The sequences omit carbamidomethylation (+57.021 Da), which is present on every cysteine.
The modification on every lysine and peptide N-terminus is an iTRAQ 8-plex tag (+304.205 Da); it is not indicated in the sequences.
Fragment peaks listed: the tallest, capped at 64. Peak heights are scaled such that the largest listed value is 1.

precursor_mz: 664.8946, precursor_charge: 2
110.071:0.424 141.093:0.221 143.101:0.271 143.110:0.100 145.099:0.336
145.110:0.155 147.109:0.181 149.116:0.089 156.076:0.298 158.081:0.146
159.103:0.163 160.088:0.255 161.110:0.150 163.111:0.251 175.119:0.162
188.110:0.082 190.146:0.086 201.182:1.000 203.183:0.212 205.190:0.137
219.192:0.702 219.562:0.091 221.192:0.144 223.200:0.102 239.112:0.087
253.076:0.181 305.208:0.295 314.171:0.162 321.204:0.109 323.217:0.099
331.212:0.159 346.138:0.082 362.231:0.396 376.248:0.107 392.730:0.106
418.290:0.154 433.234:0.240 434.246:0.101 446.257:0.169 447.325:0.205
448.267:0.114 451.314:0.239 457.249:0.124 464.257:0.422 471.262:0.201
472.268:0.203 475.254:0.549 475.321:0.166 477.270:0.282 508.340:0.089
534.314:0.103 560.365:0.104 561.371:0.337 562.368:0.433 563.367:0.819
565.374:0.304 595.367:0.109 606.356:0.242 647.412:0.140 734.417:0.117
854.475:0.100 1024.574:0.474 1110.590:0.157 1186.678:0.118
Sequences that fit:
#1 GLMQSGK (0.90)
PTMs: only the fixed ones
Molecular formula: C43[13C]14H101N15[15N]2O16S
Mass error: +0.2 ppm
Cleavages seen: 6 of 6
Taxon: Penaeus vannamei
Residues the ladder does not order: none
Fragment matches:
- 451.314: y1
- 508.340: y2
- 595.367: y3
- 854.475: y5
- 362.231: b1
- 475.321: b2
- 606.356: b3
- 734.417: b4
- 447.325: a2

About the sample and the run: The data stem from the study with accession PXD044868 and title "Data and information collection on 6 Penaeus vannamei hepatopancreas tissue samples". Sample: Penaeus vannamei. Experimental condition: material: hepatopancreas; treatment: white spot syndrome virus infection; time: 12 h post infection. Proteins were digested with trypsin. The spectra were recorded on Q Exactive HF.